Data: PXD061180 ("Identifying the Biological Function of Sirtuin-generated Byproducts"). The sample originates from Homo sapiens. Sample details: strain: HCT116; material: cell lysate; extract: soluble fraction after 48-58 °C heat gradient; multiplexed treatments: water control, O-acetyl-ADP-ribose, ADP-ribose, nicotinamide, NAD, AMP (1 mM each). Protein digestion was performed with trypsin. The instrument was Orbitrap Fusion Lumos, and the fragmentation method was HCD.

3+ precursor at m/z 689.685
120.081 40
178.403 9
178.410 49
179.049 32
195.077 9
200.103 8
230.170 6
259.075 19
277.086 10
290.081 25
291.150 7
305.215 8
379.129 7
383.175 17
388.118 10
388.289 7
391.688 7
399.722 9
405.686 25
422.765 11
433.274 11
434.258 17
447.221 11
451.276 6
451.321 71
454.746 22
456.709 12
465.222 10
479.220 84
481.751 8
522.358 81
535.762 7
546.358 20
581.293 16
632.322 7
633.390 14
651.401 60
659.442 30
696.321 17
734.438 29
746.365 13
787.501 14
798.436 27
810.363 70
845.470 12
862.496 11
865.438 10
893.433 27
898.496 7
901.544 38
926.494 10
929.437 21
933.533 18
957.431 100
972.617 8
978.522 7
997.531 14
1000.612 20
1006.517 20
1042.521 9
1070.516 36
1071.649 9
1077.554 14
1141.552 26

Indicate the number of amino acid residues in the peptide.
The peptide has 12 residues.

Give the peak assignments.
451.321 y1 +K[TMTpro]; 522.358 y2 +A; 651.401 y3 +E; 798.436 y4 +M[Oxidation]; 399.722 y4++; 926.494 y5 +Q; 997.531 y6 +A; 434.258 b1 +[TMTpro]-E; 581.293 b2 +M[Oxidation]; 696.321 b3 +D; 810.363 b4 +N; 957.431 b5 +F; 1070.516 b6 +L; 1141.552 b7 +A; 633.390 y3-H2O; 734.438 y4-CH4SO; 862.496 y5-CH4SO; 454.746 y5-H2O++; 933.533 y6-CH4SO; 632.322 b3-CH4SO; 746.365 b4-CH4SO; 893.433 b5-CH4SO; 1006.517 b6-CH4SO; 1077.554 b7-CH4SO; 929.437 a5; 1042.521 a6; 200.103 internal AQ; 259.075 internal M[Oxidation]E-H2O; 277.086 internal M[Oxidation]E; 120.081 immonium F; 305.215 intact tag

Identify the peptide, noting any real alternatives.
  [TMTpro]-EM[Oxidation]DNFLAQM[Oxidation]EAK[TMTpro] [high, 99%]

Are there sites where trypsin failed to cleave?
It has none.

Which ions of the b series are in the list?
b1, b2, b3, b4, b5, b6 and b7.

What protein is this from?
DnaJ homolog subfamily C member 9 (DNAJC9, Q8WXX5), residues 230 to 241.